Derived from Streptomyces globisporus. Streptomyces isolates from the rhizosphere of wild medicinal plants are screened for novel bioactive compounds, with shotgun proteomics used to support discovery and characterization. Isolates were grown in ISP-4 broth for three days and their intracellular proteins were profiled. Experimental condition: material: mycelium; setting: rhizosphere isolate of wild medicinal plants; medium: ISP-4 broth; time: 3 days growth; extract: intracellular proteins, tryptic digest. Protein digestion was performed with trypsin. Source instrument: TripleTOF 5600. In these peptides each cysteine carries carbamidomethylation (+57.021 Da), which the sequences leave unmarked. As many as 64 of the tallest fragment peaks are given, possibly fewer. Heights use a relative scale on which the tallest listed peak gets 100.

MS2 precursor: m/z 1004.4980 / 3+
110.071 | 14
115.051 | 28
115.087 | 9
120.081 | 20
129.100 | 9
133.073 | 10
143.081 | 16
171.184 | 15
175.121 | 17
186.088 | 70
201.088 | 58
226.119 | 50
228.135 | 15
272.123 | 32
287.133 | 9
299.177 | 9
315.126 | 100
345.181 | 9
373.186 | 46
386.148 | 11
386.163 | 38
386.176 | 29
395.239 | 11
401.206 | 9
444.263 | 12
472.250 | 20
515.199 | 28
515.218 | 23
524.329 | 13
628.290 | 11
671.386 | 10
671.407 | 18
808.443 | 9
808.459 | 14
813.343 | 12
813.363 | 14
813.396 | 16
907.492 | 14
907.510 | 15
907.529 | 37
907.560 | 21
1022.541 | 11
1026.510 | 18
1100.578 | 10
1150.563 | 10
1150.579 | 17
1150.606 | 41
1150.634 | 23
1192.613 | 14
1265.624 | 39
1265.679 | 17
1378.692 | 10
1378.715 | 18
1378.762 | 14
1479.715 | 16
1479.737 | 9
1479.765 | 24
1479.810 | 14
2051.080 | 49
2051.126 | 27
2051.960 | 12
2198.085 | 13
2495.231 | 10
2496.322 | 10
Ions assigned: 175.121: y1 +R, 524.329: y4 +LHV, 671.407: y5 +F, 808.459: y6 +H, 907.529: y7 +V, 1022.541: y8 +D, 1150.606: y10 +GA, 1265.624: y11 +D, 1378.715: y12 +I, 1479.765: y13 +T, 1192.613: y21(2+), 115.051: b1 +(+43.01)-A, 186.088: b2 +A, 315.126: b3 +E, 386.163: b4 +A, 515.218: b5 +E, 628.290: b6 +L, 813.363: b8 +NA, 287.133: a3, 201.088: internal AE, 226.119: internal PQ, 228.135: internal LN, 272.123: internal AEA, 373.186: internal FPQ, 110.071: immonium H, 120.081: immonium F
ID: (+43.01)-AAEAELNAFPQFVTTIDGADVHFLHVR
Reliability: probable
Theoretical neutral mass: 3010.4937 Da; Precursor mass error: -7.2 ppm; Matched intensity: 58%; Bond coverage: 17 of 26; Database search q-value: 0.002; Organism: Streptomyces globisporus